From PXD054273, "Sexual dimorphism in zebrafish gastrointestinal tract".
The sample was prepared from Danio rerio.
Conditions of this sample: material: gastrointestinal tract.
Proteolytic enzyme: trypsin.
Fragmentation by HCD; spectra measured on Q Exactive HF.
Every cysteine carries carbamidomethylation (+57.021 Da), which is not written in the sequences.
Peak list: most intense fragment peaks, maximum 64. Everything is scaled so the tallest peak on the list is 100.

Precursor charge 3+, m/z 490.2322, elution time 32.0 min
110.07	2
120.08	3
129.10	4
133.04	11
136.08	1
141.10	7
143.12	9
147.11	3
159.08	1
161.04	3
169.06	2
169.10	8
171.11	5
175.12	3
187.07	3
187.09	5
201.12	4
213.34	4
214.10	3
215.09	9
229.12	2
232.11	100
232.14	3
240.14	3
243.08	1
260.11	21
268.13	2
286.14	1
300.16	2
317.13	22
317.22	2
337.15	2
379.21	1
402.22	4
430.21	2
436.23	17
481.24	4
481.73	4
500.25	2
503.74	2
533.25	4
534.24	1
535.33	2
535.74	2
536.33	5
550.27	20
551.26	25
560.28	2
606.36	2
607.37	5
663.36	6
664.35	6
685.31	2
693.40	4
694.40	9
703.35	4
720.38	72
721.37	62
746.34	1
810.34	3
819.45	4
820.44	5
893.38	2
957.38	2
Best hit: VADLLM[+15.9949]YM[+15.9949]HSKE (high, 90%)
PTMs: oxidation on M6 and oxidation on M8
Molecular formula: C63H101N15O21S2
Monoisotopic mass: 1467.6738 Da
Error: +0.7 ppm
Matched intensity: 6%
Fragment ions:
  143.12 a2
  171.11 b2
  810.34 y6
  685.31 y11++
  893.38 y7-CH4SO
  535.74 y8++
  957.38 y7
  500.25 y4
  503.74 y8-CH4SO++
  110.07 immonium H
  268.13 b3-H2O
  286.14 b3
  136.08 immonium Y